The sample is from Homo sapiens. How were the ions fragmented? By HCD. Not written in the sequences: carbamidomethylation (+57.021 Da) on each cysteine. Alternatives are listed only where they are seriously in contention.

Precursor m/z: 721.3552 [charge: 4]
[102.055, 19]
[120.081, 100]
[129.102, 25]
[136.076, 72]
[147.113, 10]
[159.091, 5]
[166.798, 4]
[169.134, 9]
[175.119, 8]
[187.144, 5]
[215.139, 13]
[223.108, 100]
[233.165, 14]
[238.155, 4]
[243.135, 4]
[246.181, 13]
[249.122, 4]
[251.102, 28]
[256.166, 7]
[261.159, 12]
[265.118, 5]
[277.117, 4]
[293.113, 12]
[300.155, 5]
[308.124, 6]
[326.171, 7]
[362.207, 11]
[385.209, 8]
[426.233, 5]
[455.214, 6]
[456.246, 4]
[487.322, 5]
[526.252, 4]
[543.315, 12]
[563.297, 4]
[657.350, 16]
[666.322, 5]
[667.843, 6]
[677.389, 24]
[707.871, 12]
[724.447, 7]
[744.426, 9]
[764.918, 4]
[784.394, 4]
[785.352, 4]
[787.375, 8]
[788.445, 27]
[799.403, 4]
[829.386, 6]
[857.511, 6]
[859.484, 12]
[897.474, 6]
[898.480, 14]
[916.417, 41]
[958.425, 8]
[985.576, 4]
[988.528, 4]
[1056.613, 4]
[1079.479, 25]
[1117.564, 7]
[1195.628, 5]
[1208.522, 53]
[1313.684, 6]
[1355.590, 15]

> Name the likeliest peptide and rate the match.
SYGPRPEEYEFLTPVEEAPKGM[Oxidation]LAR (99%)

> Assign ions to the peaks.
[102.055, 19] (immonium E)
[120.081, 100] (immonium F)
[129.102, 25] (?)
[136.076, 72] (immonium Y)
[147.113, 10] (?)
[159.091, 5] (?)
[166.798, 4] (?)
[169.134, 9] (?)
[175.119, 8] (y1)
[187.144, 5] (int LT-CO)
[215.139, 13] (int LT)
[223.108, 100] (a2)
[233.165, 14] (int FL-CO)
[238.155, 4] (?)
[243.135, 4] (?)
[246.181, 13] (?)
[249.122, 4] (int EF-CO)
[251.102, 28] (b2)
[256.166, 7] (?)
[261.159, 12] (int FL)
[265.118, 5] (int EY-CO)
[277.117, 4] (int EF)
[293.113, 12] (int EY)
[300.155, 5] (?)
[308.124, 6] (b3)
[326.171, 7] (int PVE)
[362.207, 11] (int FLT)
[385.209, 8] (?)
[426.233, 5] (int EAPK)
[455.214, 6] (int PVEE)
[456.246, 4] (?)
[487.322, 5] (?)
[526.252, 4] (int PVEEA)
[543.315, 12] (?)
[563.297, 4] (y5)
[657.350, 16] (y12(2+))
[666.322, 5] (?)
[667.843, 6] (?)
[677.389, 24] (?)
[707.871, 12] (y13(2+))
[724.447, 7] (y7-CH4SO)
[744.426, 9] (?)
[764.918, 4] (?)
[784.394, 4] (?)
[785.352, 4] (?)
[787.375, 8] (b7)
[788.445, 27] (y7)
[799.403, 4] (?)
[829.386, 6] (?)
[857.511, 6] (?)
[859.484, 12] (y8)
[897.474, 6] (?)
[898.480, 14] (?)
[916.417, 41] (b8)
[958.425, 8] (?)
[985.576, 4] (?)
[988.528, 4] (y9)
[1056.613, 4] (?)
[1079.479, 25] (b9)
[1117.564, 7] (y10)
[1195.628, 5] (?)
[1208.522, 53] (b10)
[1313.684, 6] (y12)
[1355.590, 15] (b11)

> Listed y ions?
y1, y5, y7, y8, y9, y10, y12 and y13.

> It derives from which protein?
Rho GDP-dissociation inhibitor 2 (ARHGDIB, P52566), residues 145 to 169.